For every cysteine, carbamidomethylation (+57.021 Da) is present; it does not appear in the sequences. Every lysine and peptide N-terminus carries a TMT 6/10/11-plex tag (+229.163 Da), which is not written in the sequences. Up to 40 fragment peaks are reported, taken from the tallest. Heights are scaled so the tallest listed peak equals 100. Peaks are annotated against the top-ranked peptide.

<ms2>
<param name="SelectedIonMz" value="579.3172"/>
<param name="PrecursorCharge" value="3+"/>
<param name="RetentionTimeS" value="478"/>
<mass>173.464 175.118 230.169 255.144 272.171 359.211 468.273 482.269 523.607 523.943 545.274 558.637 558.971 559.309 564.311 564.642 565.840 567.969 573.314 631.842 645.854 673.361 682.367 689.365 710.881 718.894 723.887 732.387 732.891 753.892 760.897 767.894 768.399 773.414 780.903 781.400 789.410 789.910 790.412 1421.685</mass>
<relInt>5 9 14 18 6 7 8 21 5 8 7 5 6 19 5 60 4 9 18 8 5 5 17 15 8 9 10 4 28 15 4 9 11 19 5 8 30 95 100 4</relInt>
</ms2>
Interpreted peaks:
175.118 → y1 +R
272.171 → y2 +P
773.414 → y7
565.840 → y8++ +K
645.854 → y9++ +C
689.365 → y10++ +S
359.211 → b1 +E
482.269 → b4++ +SCK
631.842 → b7++ +PTT
682.367 → b8++ +T
732.891 → b9++ +T
255.144 → y2-NH3
673.361 → b8-H2O++
723.887 → b9-H2O++
573.314 → prec-H2O+++
230.169 → intact tag
Ranking:
- ESCKPTTTTPR | 0.99
Mods: only the fixed ones | Monoisotopic mass: 1734.9340 Da | Mass error: -2.4 ppm | Cleavages seen: 8 of 10 | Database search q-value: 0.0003 | From protein: TOG domain-containing protein (CTHT_0033610, G0S5U1) | Neutral mass: 1734.930 Da | Order taken from the database: P5-T7

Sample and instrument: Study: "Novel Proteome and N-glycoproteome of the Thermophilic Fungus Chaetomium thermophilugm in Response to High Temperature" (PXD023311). The sample was prepared from Thermochaetoides thermophila. Sample details: strain: CGMCC 3.17990; material: mycelium; medium: CCM medium; time: 3 days growth; temperature: 30, 50 and 55 °C mixed in one TMT set; fraction: 6. Proteolytic enzyme: trypsin. Recorded with HCD fragmentation (instrument: Q Exactive Plus).